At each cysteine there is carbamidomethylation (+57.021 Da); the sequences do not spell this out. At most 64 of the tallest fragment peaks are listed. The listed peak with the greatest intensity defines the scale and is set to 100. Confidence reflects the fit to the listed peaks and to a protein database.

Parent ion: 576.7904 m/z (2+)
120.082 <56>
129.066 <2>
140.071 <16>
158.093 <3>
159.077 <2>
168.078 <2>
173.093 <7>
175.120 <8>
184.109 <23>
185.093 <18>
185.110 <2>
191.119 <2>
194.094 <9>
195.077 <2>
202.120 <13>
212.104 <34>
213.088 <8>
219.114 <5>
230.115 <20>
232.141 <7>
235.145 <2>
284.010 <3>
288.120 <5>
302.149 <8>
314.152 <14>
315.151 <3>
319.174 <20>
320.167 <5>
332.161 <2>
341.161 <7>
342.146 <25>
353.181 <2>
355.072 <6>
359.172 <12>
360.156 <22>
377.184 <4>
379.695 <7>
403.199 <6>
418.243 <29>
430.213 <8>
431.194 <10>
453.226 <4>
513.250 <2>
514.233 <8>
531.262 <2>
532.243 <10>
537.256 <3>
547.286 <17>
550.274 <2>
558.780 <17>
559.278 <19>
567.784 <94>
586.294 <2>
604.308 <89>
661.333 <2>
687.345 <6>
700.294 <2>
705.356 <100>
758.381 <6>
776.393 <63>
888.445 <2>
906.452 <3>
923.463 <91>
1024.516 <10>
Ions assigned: 175.120 (y1 +R), 232.141 (y2 +G), 319.174 (y3 +S), 418.243 (y4 +V), 547.286 (y5 +E), 604.308 (y6 +G), 705.356 (y7 +T), 353.181 (y7 2+), 776.393 (y8 +A), 923.463 (y9 +F), 1024.516 (y10 +T), 230.115 (b2 +QT), 377.184 (b3 +F), 158.093 (y1-NH3), 302.149 (y3-NH3), 586.294 (y6-H2O), 687.345 (y7-H2O), 758.381 (y8-H2O), 379.695 (y8-H2O 2+), 453.226 (y9-H2O 2+), 212.104 (b2-H2O), 213.088 (b2-NH3), 359.172 (b3-H2O), 360.156 (b3-NH3), 430.213 (b4-H2O), 431.194 (b4-NH3), 531.262 (b5-H2O), 532.243 (b5-NH3), 202.120 (a2), 567.784 (parent-H2O 2+), 159.077 (internal-TG), 173.093 (internal-AT), 191.119 (internal-FA-CO), 219.114 (internal-FA), 288.120 (internal-TGE), 120.082 (imm. F)
ID: QTFATGEVSGR (confidence 99%)
Mods: none
Molecular formula: C48H77N15O18
Share of listed intensity explained: 79%
Bonds covered: 10 of 10
Observed mass: 1151.566 Da
Order taken from the database: none

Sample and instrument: Organism(s): Homo sapiens. Fragmentation: HCD.